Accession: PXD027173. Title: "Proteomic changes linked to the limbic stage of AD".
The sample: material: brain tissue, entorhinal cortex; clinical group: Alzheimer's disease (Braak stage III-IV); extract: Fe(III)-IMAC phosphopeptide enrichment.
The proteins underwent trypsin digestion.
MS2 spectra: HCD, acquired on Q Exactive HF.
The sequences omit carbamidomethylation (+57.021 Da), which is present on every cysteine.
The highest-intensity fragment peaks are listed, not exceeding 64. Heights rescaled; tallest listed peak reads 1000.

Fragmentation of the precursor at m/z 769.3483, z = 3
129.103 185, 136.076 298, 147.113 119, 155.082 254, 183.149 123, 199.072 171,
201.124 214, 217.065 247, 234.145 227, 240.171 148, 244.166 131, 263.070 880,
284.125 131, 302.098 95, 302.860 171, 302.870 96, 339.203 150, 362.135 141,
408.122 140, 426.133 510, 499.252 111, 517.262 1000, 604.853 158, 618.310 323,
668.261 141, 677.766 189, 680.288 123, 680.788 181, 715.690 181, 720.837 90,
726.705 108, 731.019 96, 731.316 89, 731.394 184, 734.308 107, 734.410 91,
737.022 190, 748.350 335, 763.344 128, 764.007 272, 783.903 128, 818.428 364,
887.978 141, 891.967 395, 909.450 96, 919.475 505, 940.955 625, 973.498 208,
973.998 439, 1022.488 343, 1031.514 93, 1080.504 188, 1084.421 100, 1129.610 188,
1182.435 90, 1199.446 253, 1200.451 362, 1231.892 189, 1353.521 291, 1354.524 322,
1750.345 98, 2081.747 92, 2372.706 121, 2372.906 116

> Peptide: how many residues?
Length: 20 residues.

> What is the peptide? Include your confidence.
M(+15.99)DYGEELRS(+79.97)PITSLTPGESK (99%)

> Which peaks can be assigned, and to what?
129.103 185 y1-H2O, 136.076 298 Imm-Y, 147.113 119 y1, 155.082 254 internal-PG, 183.149 123 ?, 199.072 171 b2-CH4SO,
201.124 214 internal-SL, 217.065 247 ?, 234.145 227 y2, 240.171 148 ?, 244.166 131 ?, 263.070 880 b2,
284.125 131 internal-PGE, 302.098 95 ?, 302.860 171 ?, 302.870 96 ?, 339.203 150 ?, 362.135 141 b3-CH4SO,
408.122 140 b3-H2O, 426.133 510 b3, 499.252 111 y5-H2O, 517.262 1000 y5, 604.853 158 ?, 618.310 323 y6,
668.261 141 ?, 677.766 189 ?, 680.288 123 ?, 680.788 181 ?, 715.690 181 ?, 720.837 90 ?,
726.705 108 ?, 731.019 96 ?, 731.316 89 ?, 731.394 184 y7, 734.308 107 ?, 734.410 91 y14-H3PO4^2,
737.022 190 ?, 748.350 335 ?, 763.344 128 precursor-H2O^3, 764.007 272 ?, 783.903 128 ?, 818.428 364 y8,
887.978 141 ?, 891.967 395 y17-H3PO4^2, 909.450 96 ?, 919.475 505 y9, 940.955 625 y17^2, 973.498 208 y18-H3PO4^2,
973.998 439 y18-H3PO4^2 iso1, 1022.488 343 y18^2, 1031.514 93 ?, 1080.504 188 ?, 1084.421 100 ?, 1129.610 188 y11,
1182.435 90 ?, 1199.446 253 ?, 1200.451 362 ?, 1231.892 189 ?, 1353.521 291 ?, 1354.524 322 ?,
1750.345 98 ?, 2081.747 92 ?, 2372.706 121 ?, 2372.906 116 ?

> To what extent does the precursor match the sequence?
Error +2.0 ppm vs. calculated m/z 769.3468.

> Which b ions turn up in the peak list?
b2 and b3.

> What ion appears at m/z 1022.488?
m/z 1022.488 is labelled y18^2, which refers to the last 18 residues (YGEELRSPITSLTPGESK), charge 2+.